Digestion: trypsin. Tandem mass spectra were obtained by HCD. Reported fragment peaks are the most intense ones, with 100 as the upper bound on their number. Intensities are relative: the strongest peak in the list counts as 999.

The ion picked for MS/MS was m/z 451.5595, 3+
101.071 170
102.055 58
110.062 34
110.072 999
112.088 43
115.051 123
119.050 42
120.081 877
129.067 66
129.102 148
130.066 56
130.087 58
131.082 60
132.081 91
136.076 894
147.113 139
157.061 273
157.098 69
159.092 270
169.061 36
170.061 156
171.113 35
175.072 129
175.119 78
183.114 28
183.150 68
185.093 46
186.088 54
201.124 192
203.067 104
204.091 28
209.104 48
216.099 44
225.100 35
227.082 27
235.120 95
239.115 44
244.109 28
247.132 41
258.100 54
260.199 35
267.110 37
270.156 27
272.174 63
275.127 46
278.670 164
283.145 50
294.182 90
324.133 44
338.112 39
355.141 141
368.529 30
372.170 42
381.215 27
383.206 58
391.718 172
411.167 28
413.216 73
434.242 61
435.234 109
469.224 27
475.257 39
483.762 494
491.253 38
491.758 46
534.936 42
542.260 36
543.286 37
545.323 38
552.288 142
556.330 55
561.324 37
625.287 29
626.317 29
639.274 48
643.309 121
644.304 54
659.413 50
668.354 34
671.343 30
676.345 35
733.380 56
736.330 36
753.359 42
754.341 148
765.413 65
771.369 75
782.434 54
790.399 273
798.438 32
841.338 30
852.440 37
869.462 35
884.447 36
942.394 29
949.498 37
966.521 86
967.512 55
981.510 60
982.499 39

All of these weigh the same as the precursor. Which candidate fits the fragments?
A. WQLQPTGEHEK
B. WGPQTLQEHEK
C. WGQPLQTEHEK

It is C, WGQPLQTEHEK. Totals of matched b and y ions: 3 for A, 6 for B and 11 for C.

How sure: 99%
Peak annotations: Q immonium at 101.07; E immonium at 102.06; H immonium at 110.07; y1-H2O at 129.10; y2-NH3(2+) at 130.07; y1-NH3 at 130.09; y1 at 147.11; W immonium at 159.09; b2 at 244.11; b3-NH3 at 355.14; b3 at 372.17; y3 at 413.22; b4 at 469.22; y8(2+) at 491.25; y8(2+) 13C at 491.76; y4 at 542.26; y5-H2O at 625.29; y5 at 643.31; y6-H2O at 753.36; y6-NH3 at 754.34; y6 at 771.37; y7 at 884.45; y8 at 981.51